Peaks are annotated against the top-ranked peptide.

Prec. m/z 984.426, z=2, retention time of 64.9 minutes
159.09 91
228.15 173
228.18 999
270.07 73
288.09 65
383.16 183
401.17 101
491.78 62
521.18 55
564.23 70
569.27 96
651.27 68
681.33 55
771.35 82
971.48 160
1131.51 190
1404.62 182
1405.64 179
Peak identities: 569.27 is y5, 771.35 is y7, 971.48 is y9, 1131.51 is y10, 1404.62 is y12, 288.09 is b3, 401.17 is b4, 564.23 is b5, 651.27 is b6, 270.07 is b3-H2O, 383.16 is b4-H2O, 521.18 is internal SWC(cam)S, 159.09 is imm W
Proposed peptide: (fo)-DGSLYSWC(cam)SLTTSYSGR, high
Mods: formylation on the N-terminus and carbamidomethylation on C8
Molecular formula: C84H122N22O31S
Theoretical neutral mass: 1966.8367 Da
Matched intensity: 49%
Precursor neutral mass: 1966.837 Da
Order not fixed by the main ion series: D1-S3, S9-L10, S13-R17

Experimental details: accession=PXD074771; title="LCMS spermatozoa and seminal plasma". Sample species: Equus caballus. Digestion: trypsin. Note that the data were acquired on Q Exactive HF with HCD fragmentation.